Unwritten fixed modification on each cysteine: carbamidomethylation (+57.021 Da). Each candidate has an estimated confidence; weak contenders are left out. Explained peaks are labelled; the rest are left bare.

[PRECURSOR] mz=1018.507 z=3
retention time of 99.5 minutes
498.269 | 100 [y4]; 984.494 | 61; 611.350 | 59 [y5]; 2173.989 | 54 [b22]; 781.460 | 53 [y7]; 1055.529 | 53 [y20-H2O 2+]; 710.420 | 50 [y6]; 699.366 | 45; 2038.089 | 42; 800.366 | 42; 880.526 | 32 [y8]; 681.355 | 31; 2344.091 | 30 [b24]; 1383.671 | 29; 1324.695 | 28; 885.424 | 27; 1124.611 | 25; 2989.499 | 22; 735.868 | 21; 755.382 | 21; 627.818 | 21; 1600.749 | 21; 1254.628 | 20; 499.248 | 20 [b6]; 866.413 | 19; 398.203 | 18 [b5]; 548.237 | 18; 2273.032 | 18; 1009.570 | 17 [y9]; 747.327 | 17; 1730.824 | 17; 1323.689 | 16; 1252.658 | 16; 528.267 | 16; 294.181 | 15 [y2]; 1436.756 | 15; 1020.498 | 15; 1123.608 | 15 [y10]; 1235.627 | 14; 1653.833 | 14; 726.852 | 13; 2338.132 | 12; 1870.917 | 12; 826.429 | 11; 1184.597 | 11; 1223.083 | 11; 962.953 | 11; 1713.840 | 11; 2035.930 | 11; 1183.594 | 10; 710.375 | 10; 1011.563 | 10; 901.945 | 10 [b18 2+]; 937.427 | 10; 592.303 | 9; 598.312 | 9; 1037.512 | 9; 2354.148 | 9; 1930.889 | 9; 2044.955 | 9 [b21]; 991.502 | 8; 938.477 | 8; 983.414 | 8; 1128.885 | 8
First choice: TGPAATKLGEVTEAESM(+15.99)IAGNEVAVIGFFK
Match confidence: fairly high
Intensity explained: 38% | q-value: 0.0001 | Source protein: Protein disulfide-isomerase (PDIA1, C0PU58) | Residues: 46-75

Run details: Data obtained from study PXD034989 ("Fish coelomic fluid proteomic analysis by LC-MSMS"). Digested with trypsin. Instrument = timsTOF Pro.